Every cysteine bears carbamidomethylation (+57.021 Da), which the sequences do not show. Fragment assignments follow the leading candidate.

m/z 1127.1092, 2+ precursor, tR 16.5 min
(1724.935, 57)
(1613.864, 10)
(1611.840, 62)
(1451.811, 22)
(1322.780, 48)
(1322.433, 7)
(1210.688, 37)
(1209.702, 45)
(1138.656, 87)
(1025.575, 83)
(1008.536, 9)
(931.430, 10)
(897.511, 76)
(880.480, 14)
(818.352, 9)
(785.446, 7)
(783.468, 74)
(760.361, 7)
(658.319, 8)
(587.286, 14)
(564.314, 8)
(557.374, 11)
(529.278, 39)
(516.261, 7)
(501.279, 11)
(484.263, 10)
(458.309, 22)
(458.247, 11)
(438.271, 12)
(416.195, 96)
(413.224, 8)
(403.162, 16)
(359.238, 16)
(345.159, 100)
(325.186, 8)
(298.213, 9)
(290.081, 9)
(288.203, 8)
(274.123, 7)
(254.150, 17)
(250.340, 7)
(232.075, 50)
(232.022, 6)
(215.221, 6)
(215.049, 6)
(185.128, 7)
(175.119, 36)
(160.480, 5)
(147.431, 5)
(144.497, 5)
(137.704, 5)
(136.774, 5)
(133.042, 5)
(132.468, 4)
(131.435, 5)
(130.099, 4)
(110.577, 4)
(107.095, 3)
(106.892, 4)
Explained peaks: [(175.119, "y_1 +R"), (288.203, "y_2 +L"), (359.238, "y_3 +A"), (458.309, "y_4 +V"), (557.374, "y_5 +V"), (783.468, "y_7 +PE"), (897.511, "y_8 +N"), (1025.575, "y_9 +Q"), (1138.656, "y_10 +L"), (1209.702, "y_11 +A"), (1322.780, "y_12 +L"), (1451.811, "y_13 +E"), (1611.840, "y_14 +C"), (1724.935, "y_15 +I"), (232.075, "b_2 +AC"), (345.159, "b_3 +I"), (416.195, "b_4 +A"), (529.278, "b_5 +I"), (931.430, "b_8 +ICE"), (880.480, "y_8-17"), (1008.536, "y_9-17"), (185.128, "int IA"), (274.123, "int CI"), (290.081, "int CE"), (298.213, "int IAI"), (403.162, "int ICE"), (133.042, "imm(C(cam))")]
Call: ACIAIICELALQNPEVVALR, confident
Modified residues: only the fixed ones | Formula: C98H169N27O29S2 | Error: +0.8 ppm | Share of listed intensity explained: 79% | Bonds covered: 17 of 19 | Measured neutral mass: 2252.204 Da

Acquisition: Enzyme used for proteolysis: trypsin. Measurements were performed with Orbitrap Fusion Lumos as the instrument.